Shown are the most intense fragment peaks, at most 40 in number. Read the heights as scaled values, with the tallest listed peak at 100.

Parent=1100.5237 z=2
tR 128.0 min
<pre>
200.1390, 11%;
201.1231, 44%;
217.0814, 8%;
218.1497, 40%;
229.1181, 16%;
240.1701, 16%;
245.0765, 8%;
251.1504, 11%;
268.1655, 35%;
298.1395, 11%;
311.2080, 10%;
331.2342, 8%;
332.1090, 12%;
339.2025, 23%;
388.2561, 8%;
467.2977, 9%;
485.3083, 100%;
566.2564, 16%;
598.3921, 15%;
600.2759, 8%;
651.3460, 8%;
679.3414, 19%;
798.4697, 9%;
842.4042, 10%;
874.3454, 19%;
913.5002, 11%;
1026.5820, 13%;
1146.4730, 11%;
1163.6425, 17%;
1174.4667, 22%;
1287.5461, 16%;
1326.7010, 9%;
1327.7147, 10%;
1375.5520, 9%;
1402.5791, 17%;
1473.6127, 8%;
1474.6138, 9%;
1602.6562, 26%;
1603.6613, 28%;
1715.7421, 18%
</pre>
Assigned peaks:
- 218.1497: y2+ +AK
- 331.2342: y3+ +L
- 200.1390: y2-H2O+
- 201.1231: y2-NH3+
Plausible peptides:
- (+42.01)-M(+15.99)NLFTGITGFQWDEGNLAK (weak)

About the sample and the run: The sample originates from Chlorobaculum tepidum TLS. The sample: material: whole cell lysate; time: 20 hours post incubation. Cleaved with trypsin. How were the ions fragmented? By HCD.